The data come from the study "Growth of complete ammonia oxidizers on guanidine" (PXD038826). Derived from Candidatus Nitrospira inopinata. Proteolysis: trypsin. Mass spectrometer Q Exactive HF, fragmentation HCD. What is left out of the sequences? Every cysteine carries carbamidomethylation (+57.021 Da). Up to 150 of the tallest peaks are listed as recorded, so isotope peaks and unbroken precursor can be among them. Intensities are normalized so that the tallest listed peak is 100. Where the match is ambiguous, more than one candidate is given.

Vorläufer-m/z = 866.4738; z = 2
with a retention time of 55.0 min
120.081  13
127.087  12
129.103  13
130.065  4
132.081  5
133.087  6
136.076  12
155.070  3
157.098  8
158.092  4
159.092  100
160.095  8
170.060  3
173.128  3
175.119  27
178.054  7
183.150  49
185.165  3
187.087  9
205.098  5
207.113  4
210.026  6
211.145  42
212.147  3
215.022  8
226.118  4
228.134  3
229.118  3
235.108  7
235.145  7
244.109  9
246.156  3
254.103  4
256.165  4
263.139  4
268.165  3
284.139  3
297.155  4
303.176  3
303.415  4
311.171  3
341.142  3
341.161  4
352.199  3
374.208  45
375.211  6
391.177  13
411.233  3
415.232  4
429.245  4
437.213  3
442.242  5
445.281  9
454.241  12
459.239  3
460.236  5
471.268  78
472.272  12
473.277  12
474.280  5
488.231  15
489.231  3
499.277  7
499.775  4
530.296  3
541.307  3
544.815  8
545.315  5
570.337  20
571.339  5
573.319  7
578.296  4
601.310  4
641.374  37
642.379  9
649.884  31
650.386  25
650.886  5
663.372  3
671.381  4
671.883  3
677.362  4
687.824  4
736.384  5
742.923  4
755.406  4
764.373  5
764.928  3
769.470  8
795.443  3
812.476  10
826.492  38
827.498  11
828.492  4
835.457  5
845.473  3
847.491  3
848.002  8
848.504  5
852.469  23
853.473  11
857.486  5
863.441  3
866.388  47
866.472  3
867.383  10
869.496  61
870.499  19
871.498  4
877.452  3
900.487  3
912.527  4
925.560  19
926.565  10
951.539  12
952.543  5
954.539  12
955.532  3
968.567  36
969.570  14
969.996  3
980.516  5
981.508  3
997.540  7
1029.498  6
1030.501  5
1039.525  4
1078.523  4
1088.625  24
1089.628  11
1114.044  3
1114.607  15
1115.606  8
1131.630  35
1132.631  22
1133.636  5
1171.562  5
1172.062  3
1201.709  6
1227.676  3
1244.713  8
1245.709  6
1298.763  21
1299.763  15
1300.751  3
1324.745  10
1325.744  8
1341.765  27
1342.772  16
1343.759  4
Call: FGWPIYVGK[+43.0058]AVPAGAR
Probability correct: 90%
Modified residues: carbamylation on K9 | Monoisotopic mass: 1730.9257 Da | Mass error: +4.3 ppm | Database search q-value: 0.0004 | Protein: Restriction endonuclease, type II, Eco29kI (NITINOP_2049, A0A0S4KUN0) | Observed mass: 1730.933 Da | Order not fixed by the main ion series: F1-G2, P12-A13
Fragment assignments: 159.092 is immonium W | 471.268 is y5 | 869.496 is y9 | 183.150 is internal PI-CO | 374.208 is internal PIY | 211.145 is internal PI | 641.374 is y7 | 968.567 is y10 | 1131.630 is y11 | 175.119 is y1 | 1341.765 is y13 | 852.469 is y9-NH3 | 1132.631 is y11 iso1 | 570.337 is y6 | 870.499 is y9 iso1 | 1342.772 is y13 iso1 | 1114.607 is y11-NH3 | 488.231 is b4 | 969.570 is y10 iso1 | 129.103 is internal VG-CO | 391.177 is b3 | 120.081 is immonium F | 454.241 is y5-NH3 | 136.076 is immonium Y | 472.272 is y5 iso1 | 951.539 is y10-NH3 | 473.277 is internal PIYV | 853.473 is y9-NH3 iso1 | 812.476 is y8 | 1324.745 is y13-NH3 | 244.109 is internal GW | 187.087 is b2-H2O | 642.379 is y7 iso1 | 1325.744 is y13-NH3 iso1 | 1115.606 is y11-NH3 iso1 | 1244.713 is y12 | 160.095 is immonium W iso1 | 157.098 is internal VG | 573.319 is a5 | 235.145 is internal YV-CO | 375.211 is internal PIY iso1 | 1245.709 is y12 iso1 | 952.543 is y10-NH3 iso1 | 736.384 is a6 | 474.280 is internal PIYV iso1 | 571.339 is y6 iso1 | 460.236 is a4 | 205.098 is b2 | 1133.636 is y11 iso2 | 764.373 is b6 | 871.498 is y9 iso2 | 297.155 is internal PAGA | 263.139 is internal YV | 601.310 is b5 | 671.381 is y13 2+ | 158.092 is y1-NH3 | 226.118 is internal PAG | 341.161 is internal GWP | 303.176 is y3 | 489.231 is b4 iso1 | 795.443 is y8-NH3 | 268.165 is internal AVP | 866.472 is precursor 2+ | 212.147 is internal PI iso1 | 863.441 is b7 | 671.883 is y13 2+ iso1 | 530.296 is internal PIYVG | 246.156 is y2 | 1227.676 is y12-NH3 | 284.139 is internal WP